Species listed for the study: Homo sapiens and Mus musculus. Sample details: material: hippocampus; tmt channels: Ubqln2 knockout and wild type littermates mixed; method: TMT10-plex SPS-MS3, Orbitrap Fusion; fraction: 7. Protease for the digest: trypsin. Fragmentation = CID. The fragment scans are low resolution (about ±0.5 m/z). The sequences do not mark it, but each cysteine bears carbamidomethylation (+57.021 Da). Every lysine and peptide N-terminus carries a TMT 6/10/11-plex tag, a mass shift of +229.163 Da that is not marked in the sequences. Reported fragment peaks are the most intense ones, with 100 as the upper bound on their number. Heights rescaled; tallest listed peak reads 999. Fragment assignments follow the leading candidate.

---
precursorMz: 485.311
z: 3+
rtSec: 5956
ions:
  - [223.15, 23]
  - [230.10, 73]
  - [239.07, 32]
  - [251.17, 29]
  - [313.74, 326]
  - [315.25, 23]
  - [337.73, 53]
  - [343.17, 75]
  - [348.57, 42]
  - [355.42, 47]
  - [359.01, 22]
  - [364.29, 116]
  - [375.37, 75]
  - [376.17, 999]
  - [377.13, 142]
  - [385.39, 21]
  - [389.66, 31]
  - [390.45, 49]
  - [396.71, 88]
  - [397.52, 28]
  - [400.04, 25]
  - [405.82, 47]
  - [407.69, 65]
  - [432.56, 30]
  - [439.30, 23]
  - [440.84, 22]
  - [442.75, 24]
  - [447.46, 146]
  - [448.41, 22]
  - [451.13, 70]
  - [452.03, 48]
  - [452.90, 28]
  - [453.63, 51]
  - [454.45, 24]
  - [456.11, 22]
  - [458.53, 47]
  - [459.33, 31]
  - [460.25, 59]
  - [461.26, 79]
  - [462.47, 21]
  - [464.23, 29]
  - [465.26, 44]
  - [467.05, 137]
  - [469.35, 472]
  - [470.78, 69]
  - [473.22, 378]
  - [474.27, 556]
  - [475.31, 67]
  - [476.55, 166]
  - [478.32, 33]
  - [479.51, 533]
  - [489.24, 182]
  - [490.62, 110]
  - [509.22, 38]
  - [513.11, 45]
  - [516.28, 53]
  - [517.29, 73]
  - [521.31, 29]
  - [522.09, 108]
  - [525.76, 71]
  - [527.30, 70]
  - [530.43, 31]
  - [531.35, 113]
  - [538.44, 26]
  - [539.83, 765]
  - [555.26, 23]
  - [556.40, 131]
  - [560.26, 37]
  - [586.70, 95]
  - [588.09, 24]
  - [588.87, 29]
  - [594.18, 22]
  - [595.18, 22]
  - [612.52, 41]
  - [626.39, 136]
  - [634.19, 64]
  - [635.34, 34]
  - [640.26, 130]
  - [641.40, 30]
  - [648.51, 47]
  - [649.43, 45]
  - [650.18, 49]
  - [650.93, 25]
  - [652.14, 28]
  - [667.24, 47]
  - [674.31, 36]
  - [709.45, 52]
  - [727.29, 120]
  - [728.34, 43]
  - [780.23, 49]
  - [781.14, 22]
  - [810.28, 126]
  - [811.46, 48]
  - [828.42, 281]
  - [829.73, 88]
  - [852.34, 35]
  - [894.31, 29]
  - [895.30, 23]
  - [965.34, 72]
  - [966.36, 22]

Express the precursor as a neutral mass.
Taking the proton mass 1.00728 off the m/z and then multiplying by 3 gives 1452.911 Da.

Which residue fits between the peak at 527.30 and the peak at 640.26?
The gap is 112.96, which matches leucine or isoleucine (L/I), residue mass 113.08.

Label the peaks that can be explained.
| m/z | ion |
|---|---|
| 376.17 | y1 +K |
| 489.24 | y2 +I |
| 626.39 | y3 +H |
| 313.74 | y3(2+) |
| 556.40 | y8(2+) |
| 343.17 | b1 +I |
| 527.30 | b3 +PS |
| 640.26 | b4 +I |
| 828.42 | b6 +ST |
| 539.83 | b8(2+) +HI |
| 474.27 | b7-H2O(2+) |
| 364.29 | y4(2+) or b5(2+) |
| 727.29 | y4 or b5 |
| 479.51 | prec-H2O(3+) |
| 377.13 | y1 isotope |
| 641.40 | b4 isotope |

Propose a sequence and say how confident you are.
1. IPSISTHIK (prob. 99%)

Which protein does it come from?
Neurofilament heavy polypeptide (Nefh, P19246, Mus musculus), residues 427 to 435.

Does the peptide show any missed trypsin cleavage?
Zero missed sites.